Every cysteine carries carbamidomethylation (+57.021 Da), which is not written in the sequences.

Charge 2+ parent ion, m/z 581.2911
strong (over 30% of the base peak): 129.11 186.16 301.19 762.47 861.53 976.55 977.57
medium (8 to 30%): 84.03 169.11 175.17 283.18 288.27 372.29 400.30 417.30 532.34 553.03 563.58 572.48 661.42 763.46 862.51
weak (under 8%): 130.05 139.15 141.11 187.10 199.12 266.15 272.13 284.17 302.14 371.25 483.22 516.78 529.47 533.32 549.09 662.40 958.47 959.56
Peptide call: GKDVTEDELR - 99%
Calculated mass: 1160.5673 Da
Mass error: +0.3 ppm
Share of listed intensity explained: 77%
Protein match: Transmembrane protein (TGME49_243690, S8F701)
Species: Toxoplasma gondii
Neutral mass: 1160.568 Da
Order not fixed by the main ion series: none
Peak labels: b2-NH3 (169.11), y1 (175.17), b2 (186.16), b3-H2O (283.18), y2 (288.27), b3 (301.19), a4 (372.29), b4 (400.30), y3 (417.30), b5-H2O (483.22), y4 (532.34), y4 iso1 (533.32), y9++ (553.03), precursor-H2O++ (572.48), y5 (661.42), y5 iso1 (662.40), y6 (762.47), y6 iso1 (763.46), y7 (861.53), y7 iso1 (862.51), y8-H2O (958.47), y8 (976.55), y8 iso1 (977.57)

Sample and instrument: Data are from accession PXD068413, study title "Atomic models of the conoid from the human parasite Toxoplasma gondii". Organism: Toxoplasma gondii. Proteins were cut into peptides with trypsin. MS instrument: Orbitrap Eclipse. Low-resolution MS/MS; allow 0.5 m/z on fragment masses.